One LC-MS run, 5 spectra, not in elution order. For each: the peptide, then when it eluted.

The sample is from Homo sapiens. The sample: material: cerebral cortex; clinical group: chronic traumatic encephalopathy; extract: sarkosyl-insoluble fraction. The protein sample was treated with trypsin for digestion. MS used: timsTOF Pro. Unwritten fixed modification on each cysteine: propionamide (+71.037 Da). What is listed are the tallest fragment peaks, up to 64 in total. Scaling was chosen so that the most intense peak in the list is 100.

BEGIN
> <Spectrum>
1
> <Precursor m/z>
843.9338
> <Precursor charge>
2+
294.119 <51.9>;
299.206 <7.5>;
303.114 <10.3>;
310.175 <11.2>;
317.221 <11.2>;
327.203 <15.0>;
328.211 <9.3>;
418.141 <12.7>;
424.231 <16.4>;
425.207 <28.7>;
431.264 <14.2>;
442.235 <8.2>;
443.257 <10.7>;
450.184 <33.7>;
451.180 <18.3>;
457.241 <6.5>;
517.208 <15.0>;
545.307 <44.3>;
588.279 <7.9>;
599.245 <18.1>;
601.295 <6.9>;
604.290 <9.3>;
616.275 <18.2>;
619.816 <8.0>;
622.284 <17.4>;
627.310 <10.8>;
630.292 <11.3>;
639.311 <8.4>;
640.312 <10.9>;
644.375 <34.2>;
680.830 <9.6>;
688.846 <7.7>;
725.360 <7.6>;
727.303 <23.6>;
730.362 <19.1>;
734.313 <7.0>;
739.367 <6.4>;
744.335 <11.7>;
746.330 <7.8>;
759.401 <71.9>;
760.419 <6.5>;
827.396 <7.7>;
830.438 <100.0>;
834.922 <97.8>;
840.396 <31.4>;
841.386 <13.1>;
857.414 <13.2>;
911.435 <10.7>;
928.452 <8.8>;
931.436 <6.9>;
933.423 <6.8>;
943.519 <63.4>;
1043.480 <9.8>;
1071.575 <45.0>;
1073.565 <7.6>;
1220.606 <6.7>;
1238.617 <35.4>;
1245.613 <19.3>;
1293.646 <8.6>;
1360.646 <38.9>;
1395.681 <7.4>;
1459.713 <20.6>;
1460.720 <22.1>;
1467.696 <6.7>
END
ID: QVVDCQLADVNNIGK (prob. 99%)
Fragment annotation: a3+ (299.206), int CQ (303.114), b3-NH3+ (310.175), y3+ (317.221), b3+ (327.203), int DCQ (418.141), b4-NH3+ (425.207), y4+ (431.264), b4+ (442.235), int VDCQ (517.208), y5+ (545.307), a5+ (588.279), b5-NH3+ (599.245), b5+ (616.275), y6+ (644.375), y12++ (680.830), b6-NH3+ (727.303), y13++ (730.362), b6+ (744.335), y7+ (759.401), y8+ (830.438), p-H2O++ (834.922), b7-NH3+ (840.396), b7+ (857.414), b8-NH3+ (911.435), b8+ (928.452), y9+ (943.519), b9+ (1043.480), y10+ (1071.575), y11+ (1245.613), y12+ (1360.646), y13+ (1459.713), y13+ M+1 (1460.720)
Eluted at 52.8 min

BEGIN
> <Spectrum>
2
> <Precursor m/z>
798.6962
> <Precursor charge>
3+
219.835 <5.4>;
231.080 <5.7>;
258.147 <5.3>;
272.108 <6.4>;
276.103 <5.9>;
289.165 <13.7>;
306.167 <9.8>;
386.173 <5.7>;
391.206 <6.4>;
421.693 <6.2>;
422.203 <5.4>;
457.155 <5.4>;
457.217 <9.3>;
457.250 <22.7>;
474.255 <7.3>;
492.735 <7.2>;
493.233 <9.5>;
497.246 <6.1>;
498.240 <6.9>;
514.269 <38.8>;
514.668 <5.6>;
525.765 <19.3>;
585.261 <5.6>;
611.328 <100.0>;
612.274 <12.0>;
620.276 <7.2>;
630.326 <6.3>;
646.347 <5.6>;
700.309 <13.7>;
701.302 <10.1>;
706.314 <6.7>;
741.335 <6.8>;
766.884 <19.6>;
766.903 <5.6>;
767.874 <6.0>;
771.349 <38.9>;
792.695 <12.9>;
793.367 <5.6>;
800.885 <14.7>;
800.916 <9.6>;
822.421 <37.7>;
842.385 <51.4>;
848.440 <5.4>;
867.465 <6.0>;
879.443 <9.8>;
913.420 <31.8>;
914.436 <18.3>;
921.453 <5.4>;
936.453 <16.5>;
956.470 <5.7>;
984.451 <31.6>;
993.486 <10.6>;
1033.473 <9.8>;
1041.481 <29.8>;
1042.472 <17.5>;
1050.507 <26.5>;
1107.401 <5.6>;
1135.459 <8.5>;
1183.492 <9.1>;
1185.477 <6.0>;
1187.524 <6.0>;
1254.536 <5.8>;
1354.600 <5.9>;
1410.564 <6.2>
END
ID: [Acetyl]-M[Oxidation]DRPAAAAAAGCEGGGGPNPGPAGGR (prob. 99%)
Fragment annotation: y3+ (289.165), y7++ (306.167), b7++ (386.173), b8++ (421.693), b9++ (457.217), y5+ (457.250), b10++ (492.735), y12++ (497.246), y6+ (514.269), y13++ (525.765), y7+ (611.328), b6+ (700.309), b14++ (701.302), y17++ (741.335), b7+ (771.349), p-H2O+++ (792.695), y9+ (822.421), b8+ (842.385), y10+ (879.443), b9+ (913.420), y11+ (936.453), b10+ (984.451), y12+ (993.486), y13-NH3+ (1033.473), b11+ (1041.481), y13+ (1050.507)
Eluted at 32.4 min

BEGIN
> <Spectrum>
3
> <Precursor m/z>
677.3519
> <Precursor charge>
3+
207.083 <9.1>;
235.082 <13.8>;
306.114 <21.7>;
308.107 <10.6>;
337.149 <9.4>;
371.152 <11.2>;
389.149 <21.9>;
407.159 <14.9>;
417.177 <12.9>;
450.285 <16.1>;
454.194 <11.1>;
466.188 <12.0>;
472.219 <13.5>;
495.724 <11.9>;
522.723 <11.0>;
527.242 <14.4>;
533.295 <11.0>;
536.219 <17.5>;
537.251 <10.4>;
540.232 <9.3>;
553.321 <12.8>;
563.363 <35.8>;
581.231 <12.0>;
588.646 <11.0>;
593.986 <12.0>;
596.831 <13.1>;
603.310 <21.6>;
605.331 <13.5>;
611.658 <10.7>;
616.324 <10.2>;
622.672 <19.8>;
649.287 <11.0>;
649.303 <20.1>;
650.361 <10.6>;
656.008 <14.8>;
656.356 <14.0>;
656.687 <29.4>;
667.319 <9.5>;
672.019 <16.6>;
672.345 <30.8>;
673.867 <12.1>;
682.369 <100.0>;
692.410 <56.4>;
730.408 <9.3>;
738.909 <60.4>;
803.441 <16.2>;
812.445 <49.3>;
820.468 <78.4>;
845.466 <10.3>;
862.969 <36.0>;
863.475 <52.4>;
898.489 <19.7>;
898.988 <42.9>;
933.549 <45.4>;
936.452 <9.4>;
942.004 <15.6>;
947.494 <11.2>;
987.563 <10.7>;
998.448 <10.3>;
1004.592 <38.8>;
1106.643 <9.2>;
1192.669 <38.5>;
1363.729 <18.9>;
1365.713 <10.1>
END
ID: M[Oxidation]SATFIGNSTAIQELFKR (prob. 95%); else M[Oxidation]ASTFIGNSTAIQELFKR (prob. 5%)
Different peptides fit this precursor.
Fragment annotation, assuming the first: a2+ (207.083), b3+ (306.114), b4-H2O+ (389.149), b4+ (407.159), y3+ (450.285), b5-H2O+ (536.219), y9++ (553.321), y4+ (563.363), y10++ (596.831), b6-CH4SO+ (603.310), b6-H2O+ (649.303), b6+ (667.319), y12++ (682.369), y5+ (692.410), y13++ (738.909), y6-NH3+ (803.441), y14++ (812.445), y6+ (820.468), y15++ (862.969), y15++ M+1 (863.475), y16++ (898.489), y7+ (933.549), y17++ (942.004), y8-NH3+ (987.563), y8+ (1004.592), y10+ (1192.669), y12+ (1363.729)
Eluted at 77.3 min

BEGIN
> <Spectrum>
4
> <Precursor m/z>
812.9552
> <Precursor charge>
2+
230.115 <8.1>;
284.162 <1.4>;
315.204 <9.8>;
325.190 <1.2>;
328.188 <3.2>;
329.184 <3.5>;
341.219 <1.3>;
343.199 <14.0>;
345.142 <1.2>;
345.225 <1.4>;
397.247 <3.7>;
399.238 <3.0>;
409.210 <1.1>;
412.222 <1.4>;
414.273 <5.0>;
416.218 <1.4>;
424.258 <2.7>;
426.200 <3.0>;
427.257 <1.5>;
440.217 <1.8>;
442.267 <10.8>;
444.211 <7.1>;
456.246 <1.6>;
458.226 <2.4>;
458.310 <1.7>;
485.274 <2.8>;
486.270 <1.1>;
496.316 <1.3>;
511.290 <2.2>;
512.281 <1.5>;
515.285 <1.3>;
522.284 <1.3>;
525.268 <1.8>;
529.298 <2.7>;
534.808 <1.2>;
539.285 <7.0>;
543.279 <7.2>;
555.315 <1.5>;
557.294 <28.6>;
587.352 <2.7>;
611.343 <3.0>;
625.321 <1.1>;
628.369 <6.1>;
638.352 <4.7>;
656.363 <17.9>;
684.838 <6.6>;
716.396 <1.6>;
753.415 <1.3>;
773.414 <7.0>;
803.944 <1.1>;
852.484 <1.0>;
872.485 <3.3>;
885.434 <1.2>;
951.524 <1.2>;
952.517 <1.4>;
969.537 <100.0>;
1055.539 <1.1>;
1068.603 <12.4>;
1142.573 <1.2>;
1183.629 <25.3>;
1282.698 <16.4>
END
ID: TGAIVDVPVGEELLGR (prob. 99%)
Fragment annotation: b3+ (230.115), a4+ (315.204), b4-H2O+ (325.190), int IVD (328.188), int GAIV (341.219), b4+ (343.199), y3+ (345.225), a5+ (414.273), b5-H2O+ (424.258), int IVDV (427.257), b5+ (442.267), y4+ (458.310), y9++ (485.274), a6+ (529.298), y10++ (534.808), b6-H2O+ (539.285), b6+ (557.294), y5+ (587.352), int PVGEEL (625.321), a7+ (628.369), b7-H2O+ (638.352), b7+ (656.363), y6+ (716.396), b8+ (753.415), y7+ (773.414), p-H2O++ (803.944), b9+ (852.484), y8+ (872.485), y9-H2O+ (951.524), y9-NH3+ (952.517), y9+ (969.537), y10+ (1068.603), y11+ (1183.629), y12+ (1282.698)
Eluted at 79.7 min

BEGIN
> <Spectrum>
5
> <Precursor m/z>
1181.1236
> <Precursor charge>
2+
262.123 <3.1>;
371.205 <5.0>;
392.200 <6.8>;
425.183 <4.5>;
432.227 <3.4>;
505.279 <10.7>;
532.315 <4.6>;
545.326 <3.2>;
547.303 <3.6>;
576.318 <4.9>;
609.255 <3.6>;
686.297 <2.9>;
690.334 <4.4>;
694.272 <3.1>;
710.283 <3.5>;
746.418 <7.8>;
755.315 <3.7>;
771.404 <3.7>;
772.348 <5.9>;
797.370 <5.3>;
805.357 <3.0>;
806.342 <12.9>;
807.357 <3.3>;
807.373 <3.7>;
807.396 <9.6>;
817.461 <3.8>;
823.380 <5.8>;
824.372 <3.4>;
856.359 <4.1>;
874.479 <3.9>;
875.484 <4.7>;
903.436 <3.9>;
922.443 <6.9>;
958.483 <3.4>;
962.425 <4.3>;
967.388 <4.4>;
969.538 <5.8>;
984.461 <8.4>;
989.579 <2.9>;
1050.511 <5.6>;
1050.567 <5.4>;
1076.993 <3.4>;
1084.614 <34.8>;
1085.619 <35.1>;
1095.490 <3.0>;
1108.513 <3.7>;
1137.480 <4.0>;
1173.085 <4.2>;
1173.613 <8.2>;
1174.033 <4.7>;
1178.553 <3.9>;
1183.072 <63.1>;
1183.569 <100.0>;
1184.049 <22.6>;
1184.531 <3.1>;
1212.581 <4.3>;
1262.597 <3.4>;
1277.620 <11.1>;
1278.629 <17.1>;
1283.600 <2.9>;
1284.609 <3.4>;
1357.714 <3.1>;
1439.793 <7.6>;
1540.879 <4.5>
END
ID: NFYGGNGIVGAQVPLGAGIALACK (prob. 99%)
Fragment annotation: b2+ (262.123), y3+ (392.200), b3+ (425.183), y4+ (505.279), y5+ (576.318), b7+ (710.283), y7+ (746.418), b8-H2O+ (805.357), b8-NH3+ (806.342), y8+ (817.461), b8+ (823.380), y9+ (874.479), b9+ (922.443), b10-NH3+ (962.425), b11+ (1050.511), y22++ (1050.567), y11+ (1084.614), y11+ M+1 (1085.619), b12+ (1178.553), b13+ (1277.620), b13+ M+1 (1278.629), y15+ (1439.793)
Eluted at 86.9 min